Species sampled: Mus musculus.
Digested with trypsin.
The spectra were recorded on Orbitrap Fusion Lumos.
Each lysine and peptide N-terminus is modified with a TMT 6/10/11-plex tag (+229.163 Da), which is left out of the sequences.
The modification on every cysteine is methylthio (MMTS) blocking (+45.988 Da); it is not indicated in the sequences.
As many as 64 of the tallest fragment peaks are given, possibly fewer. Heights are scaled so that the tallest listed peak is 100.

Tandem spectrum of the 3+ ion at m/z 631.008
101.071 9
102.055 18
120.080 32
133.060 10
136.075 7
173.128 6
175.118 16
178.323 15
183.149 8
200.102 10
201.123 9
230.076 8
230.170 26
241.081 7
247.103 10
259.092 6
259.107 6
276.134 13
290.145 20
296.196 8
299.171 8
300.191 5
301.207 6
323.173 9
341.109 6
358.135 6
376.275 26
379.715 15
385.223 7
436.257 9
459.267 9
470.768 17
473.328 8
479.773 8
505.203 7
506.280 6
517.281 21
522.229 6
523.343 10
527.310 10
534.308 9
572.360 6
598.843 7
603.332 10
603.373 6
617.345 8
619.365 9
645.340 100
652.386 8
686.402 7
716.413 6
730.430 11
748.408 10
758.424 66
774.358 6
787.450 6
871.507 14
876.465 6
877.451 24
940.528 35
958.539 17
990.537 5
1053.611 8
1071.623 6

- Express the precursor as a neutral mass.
  A neutral mass of 1890.002 Da follows from (m/z − 1.00728) × 3.

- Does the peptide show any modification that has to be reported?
  No, none to report.

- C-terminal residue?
  N, asparagine.

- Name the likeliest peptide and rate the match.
  ASEQILSLVAQFQNN
Match probability: 0.99

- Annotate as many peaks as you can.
  imm(Q)	101.071
imm(E)	102.055
imm(F)	120.080
y1	133.060
internal LS-CO	173.128
internal AQ	200.102
internal LS	201.123
y2-NH3	230.076
whole tag	230.170
y2	247.103
internal QF	276.134
internal VAQ	299.171
internal SLV	300.191
b1	301.207
y3-NH3	358.135
y4-NH3	505.203
b3	517.281
y4	522.229
a4	617.345
b4	645.340
a5	730.430
b5	758.424
b6	871.507
b7-H2O	940.528
b7	958.539
b8-H2O	1053.611
b8	1071.623

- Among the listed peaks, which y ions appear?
  y1, y2 and y4.

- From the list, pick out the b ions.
  b1, b3, b4, b5, b6, b7 and b8.

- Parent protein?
  Malonyl-CoA decarboxylase, mitochondrial (Mlycd, Q99J39), residues 475 to 489.